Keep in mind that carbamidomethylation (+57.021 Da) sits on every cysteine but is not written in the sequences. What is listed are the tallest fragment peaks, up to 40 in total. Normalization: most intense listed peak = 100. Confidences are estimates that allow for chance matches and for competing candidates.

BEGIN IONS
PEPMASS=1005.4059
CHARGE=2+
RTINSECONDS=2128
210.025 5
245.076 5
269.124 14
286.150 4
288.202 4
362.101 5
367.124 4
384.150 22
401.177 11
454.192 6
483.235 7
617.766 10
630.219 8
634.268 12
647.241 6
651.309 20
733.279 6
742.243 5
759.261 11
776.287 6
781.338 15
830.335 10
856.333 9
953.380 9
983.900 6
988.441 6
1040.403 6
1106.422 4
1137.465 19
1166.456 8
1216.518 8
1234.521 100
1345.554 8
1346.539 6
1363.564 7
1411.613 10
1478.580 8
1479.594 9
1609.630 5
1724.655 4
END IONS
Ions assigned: y6 634.268; y7 781.338; y9 953.380; y10 1040.403; y11 1137.465; y12 1234.521; y12^2 617.766; y13 1363.564; y14 1478.580; y15 1609.630; y16 1724.655; b2 286.150; b3 401.177; b5 647.241; b6 776.287; y12-18 1216.518; y13-18 1345.554; y13-17 1346.539; b2-17 269.124; b3-17 384.150; b5-17 630.219; b6-17 759.261; internal DE 245.076; internal DMD 362.101; internal PPSGD 454.192; y14+i 1479.594
Sequence: (+43.01)-KNDMDEPPSGDFGGDEEK
Match confidence: 99%
Modifications: carbamylation on the N-terminus
Formula: C81H120N22O36S
Theoretical neutral mass: 2008.7956 Da
Bonds covered: 10 of 17
Source protein: Chromodomain-helicase-DNA-binding protein 4 (CHD4, Q14839)
Location: 577-594
Organism: Homo sapiens
Neutral mass: 2008.797 Da
Order not shown by the fragments: K1-N2, G10-D11, G13-K18

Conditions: Organism: Homo sapiens. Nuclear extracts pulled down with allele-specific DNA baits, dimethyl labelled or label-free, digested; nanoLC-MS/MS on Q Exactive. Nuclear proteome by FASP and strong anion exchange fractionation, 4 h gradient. Sample details: strain: LoVo. Proteins were cut into peptides with trypsin. Fragmentation | HCD.